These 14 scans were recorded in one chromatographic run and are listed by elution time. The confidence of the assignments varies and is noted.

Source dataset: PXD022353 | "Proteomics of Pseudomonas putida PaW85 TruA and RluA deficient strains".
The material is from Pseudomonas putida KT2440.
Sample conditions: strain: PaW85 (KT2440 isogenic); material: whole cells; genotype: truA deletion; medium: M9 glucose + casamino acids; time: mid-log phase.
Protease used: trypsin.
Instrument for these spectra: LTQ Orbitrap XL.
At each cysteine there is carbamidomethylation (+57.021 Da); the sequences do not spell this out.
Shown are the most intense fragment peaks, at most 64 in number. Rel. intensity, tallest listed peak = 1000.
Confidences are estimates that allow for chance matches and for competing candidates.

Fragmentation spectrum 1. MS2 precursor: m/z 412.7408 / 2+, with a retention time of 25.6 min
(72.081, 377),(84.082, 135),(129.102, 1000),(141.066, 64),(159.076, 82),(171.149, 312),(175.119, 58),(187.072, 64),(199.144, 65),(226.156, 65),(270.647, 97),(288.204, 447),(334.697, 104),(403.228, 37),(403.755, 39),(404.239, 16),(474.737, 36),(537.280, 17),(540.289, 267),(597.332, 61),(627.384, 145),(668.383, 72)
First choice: GVKHDLR, 95%
Calculated monoisotopic mass: 823.4664 Da
Ion assignments:
  175.119 y1 +R
  288.204 y2 +L
  403.228 y3 +D
  540.289 y4 +H
  270.647 y4(2+)
  668.383 y5 +K
  334.697 y5(2+)
  537.280 b5
  404.239 b4-H2O
  129.102 a2
  72.081 imm(V)
  84.082 imm(K-NH3)

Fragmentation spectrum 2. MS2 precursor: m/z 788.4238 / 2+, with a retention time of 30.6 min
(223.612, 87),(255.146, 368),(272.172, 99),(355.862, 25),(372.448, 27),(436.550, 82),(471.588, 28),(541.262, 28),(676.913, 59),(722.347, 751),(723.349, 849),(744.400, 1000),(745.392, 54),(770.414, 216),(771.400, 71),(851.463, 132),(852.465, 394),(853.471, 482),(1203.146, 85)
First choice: not identified

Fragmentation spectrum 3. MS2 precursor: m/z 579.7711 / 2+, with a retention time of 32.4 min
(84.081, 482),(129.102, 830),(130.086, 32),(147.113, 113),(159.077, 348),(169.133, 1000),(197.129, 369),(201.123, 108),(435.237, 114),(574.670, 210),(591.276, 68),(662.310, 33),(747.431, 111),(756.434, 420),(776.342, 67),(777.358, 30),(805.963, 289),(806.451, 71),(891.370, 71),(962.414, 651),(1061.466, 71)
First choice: unknown

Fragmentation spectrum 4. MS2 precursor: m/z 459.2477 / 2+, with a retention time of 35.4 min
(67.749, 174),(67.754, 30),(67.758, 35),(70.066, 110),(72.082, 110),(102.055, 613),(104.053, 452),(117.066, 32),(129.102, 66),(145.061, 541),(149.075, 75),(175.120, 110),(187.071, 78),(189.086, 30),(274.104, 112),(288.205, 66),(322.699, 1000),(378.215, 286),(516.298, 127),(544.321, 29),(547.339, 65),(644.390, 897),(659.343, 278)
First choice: no confident match

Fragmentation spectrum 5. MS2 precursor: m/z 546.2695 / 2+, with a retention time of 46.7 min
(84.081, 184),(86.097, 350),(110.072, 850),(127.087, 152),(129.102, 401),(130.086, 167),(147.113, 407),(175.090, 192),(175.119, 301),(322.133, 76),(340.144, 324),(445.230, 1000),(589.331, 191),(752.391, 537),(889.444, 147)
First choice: AMHYSNAGIK, 75%; AMHYSNAGLK, 10%
Ion assignments (top candidate):
  147.113 y1 +K
  589.331 y6
  752.391 y7 +Y
  889.444 y8 +H
  445.230 y8(2+)
  340.144 b3 +AMH
  129.102 y1-H2O
  130.086 y1-NH3
  322.133 b3-H2O
  175.090 a2
  84.081 imm(K-NH3)
  86.097 imm(L/I)
  110.072 imm(H)

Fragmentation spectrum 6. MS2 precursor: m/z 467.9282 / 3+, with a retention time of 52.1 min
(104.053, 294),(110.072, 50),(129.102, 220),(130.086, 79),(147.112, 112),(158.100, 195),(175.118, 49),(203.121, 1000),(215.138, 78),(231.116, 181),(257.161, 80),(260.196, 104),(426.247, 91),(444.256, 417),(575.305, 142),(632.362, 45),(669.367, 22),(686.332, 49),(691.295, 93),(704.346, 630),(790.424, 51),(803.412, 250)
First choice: RVTSPAGTTEAAIK, 90%
Calculated monoisotopic mass: 1400.7623 Da
Ion assignments:
  147.112 y1 +K
  260.196 y2 +I
  632.362 y6
  790.424 y8 +GT
  444.256 b4
  669.367 b7 +PAG
  129.102 y1-H2O
  130.086 y1-NH3
  426.247 b4-H2O

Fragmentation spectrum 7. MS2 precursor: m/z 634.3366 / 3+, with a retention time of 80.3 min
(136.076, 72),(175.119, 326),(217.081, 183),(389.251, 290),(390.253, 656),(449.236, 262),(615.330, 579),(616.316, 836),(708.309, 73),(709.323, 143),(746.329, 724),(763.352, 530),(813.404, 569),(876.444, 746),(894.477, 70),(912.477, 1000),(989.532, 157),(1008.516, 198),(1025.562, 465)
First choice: KVAPTDSNVLIQGESGTGK, 90%
Calculated monoisotopic mass: 1899.9902 Da
Ion assignments:
  449.236 y5
  763.352 y8 +QGE
  876.444 y9 +I
  989.532 y10 +L
  813.404 b8
  912.477 b9 +V
  1025.562 b10 +L
  746.329 y8-NH3
  894.477 b9-H2O
  217.081 int. TD

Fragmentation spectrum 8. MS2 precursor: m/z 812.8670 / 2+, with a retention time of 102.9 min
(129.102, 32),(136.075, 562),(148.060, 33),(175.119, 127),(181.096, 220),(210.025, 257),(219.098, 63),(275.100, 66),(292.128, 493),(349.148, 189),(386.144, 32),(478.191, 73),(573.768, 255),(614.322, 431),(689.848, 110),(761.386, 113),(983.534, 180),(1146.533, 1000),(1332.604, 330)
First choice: not identified

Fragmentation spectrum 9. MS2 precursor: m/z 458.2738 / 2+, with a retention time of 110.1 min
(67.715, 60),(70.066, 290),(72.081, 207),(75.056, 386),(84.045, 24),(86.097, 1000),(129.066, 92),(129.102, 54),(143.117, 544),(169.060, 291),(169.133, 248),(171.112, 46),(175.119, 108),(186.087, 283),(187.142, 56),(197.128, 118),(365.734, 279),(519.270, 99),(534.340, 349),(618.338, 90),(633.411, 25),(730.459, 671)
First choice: GQPVFIVR, 80%
Ion assignments:
  175.119 y1 +R
  534.340 y4 +FIV
  633.411 y5 +V
  730.459 y6 +P
  365.734 y6(2+)
  186.087 b2 +GQ
  169.060 b2-NH3
  169.133 int. PV-CO
  197.128 int. PV
  70.066 imm(P)
  72.081 imm(V)
  84.045 imm(Q-NH3)
  86.097 imm(L/I)

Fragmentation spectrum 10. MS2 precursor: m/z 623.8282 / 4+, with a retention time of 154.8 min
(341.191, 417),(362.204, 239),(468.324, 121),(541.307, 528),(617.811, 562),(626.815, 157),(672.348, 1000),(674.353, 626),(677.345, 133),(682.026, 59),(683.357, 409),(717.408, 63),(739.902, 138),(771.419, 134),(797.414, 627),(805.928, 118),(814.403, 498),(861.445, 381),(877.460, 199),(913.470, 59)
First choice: SLDRNIDVHTTLIDQVMTVHGK, 95%; SLDRNIDIHSTLIDQVMTVHGK, 5%
Calculated monoisotopic mass: 2491.2853 Da
Ion assignments (top candidate):
  341.191 y3 +HGK
  541.307 y5 +TV
  672.348 y6 +M
  771.419 y7 +V
  674.353 y18(3+)
  814.403 b7
  913.470 b8 +V
  626.815 b11(2+) +HTT
  683.357 b12(2+) +L
  739.902 b13(2+) +I
  797.414 b14(2+) +D
  861.445 b15(2+) +Q
  617.811 b11-H2O(2+)

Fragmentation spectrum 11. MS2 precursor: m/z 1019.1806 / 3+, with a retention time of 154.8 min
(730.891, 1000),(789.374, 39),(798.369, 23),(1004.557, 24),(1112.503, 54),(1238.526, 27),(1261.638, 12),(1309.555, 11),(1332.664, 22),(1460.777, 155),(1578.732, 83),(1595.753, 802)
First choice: no confident match

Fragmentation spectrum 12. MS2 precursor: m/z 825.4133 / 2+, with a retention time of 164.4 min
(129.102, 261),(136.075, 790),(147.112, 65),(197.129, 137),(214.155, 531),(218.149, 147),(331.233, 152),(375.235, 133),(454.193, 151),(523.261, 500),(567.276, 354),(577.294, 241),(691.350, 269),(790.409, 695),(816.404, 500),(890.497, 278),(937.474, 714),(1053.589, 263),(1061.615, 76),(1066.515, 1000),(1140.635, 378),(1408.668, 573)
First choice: QIDNIEFNVSDISR, 90%
Calculated monoisotopic mass: 1648.8057 Da
Ion assignments:
  375.235 y3 +ISR
  577.294 y5 +SD
  790.409 y7 +NV
  937.474 y8 +F
  1066.515 y9 +E
  1408.668 y12 +DNI
  454.193 b4-NH3
  567.276 b5-NH3
  214.155 a2
  816.404 prec-H2O(2+)

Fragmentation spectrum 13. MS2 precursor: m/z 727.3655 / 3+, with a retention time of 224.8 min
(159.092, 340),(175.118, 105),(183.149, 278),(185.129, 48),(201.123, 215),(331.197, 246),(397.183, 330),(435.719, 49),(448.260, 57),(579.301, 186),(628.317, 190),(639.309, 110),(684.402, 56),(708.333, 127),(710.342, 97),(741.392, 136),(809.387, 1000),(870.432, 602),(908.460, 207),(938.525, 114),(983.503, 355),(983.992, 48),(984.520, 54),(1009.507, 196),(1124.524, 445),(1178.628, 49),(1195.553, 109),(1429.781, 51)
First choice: GAKPEM[Oxidation]IELADTVTEMGMLK, 65%; GAKPEM[Oxidation]IELADTVTEMGMIK, 25%
Ion assignments (top candidate):
  448.260 y4
  579.301 y5 +M
  708.333 y6 +E
  809.387 y7 +T
  908.460 y8 +V
  1009.507 y9 +T
  1124.524 y10 +D
  1195.553 y11 +A
  710.342 y13-H2O(2+)
  185.129 int. LA
  201.123 int. TV

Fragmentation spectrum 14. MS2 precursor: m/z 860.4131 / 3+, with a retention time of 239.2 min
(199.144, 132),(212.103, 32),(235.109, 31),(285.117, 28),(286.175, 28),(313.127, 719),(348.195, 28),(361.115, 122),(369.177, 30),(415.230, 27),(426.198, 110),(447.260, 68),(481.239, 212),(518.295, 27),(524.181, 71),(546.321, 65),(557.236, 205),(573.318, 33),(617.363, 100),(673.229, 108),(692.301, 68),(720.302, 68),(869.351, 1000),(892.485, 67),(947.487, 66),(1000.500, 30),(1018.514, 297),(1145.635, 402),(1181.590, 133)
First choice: VVSFLASDGAGYVTGATVPVNGGM[Oxidation]YM, 60%
Ion assignments:
  313.127 y2 +YM
  199.144 b2 +VV
  286.175 b3 +S
  546.321 b5 +FL
  617.363 b6 +A
  947.487 b10
  415.230 b4-H2O
  447.260 int. VSFL